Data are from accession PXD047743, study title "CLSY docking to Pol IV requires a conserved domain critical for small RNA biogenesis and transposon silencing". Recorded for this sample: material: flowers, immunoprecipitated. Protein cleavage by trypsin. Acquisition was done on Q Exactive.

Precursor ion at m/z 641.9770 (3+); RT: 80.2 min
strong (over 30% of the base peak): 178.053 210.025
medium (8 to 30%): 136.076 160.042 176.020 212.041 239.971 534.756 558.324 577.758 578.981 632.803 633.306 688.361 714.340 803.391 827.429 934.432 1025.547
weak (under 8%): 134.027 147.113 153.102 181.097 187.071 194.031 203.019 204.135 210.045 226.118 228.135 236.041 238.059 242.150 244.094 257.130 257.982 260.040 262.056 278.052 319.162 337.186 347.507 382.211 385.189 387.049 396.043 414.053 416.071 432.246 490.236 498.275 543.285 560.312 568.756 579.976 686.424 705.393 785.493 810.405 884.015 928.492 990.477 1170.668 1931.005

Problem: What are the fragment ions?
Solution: 136.08 Imm-Y; 803.39 y8; 934.43 y9; 827.43 b8; 688.36 y7; 714.34 b7; 432.25 y4; 187.07 b2; 319.16 y3; 204.14 y2; 147.11 y1; 244.09 internal DGA; 810.41 b8-NH3

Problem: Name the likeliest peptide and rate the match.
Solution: ADAEKAQLYMDGAQIDGK
Match probability: 0.99

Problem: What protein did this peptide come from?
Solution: Serine/arginine-rich splicing factor SR45 (SR45, Q9SEE9), residues 150 to 167; the same sequence is also encoded elsewhere (other genes: 2).